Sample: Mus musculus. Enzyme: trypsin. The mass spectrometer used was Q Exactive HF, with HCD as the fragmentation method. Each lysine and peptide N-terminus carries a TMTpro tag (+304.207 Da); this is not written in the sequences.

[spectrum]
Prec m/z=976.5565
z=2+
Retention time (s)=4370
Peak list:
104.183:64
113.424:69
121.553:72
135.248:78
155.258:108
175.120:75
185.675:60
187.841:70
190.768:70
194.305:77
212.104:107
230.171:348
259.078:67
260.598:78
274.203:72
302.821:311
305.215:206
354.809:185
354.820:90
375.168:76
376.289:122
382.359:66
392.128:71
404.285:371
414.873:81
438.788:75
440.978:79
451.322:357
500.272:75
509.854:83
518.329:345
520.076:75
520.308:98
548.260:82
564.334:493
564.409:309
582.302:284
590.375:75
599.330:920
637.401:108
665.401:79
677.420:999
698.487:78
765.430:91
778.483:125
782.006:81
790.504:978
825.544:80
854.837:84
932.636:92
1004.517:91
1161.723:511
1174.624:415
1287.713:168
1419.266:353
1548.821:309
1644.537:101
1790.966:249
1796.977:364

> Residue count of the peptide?
14 residues.

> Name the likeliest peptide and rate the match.
1. VNFLGLYLEPQQAR	very strong, 99%

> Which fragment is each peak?
y1 at 175.120, cleaved tag at 305.215, a1 at 376.289, b1 at 404.285, b2 at 518.329, y5-NH3 at 582.302, y5 at 599.330, a3 at 637.401, b3 at 665.401, b4 at 778.483, y8 at 1004.517, y10 at 1174.624, y11 at 1287.713, y13 at 1548.821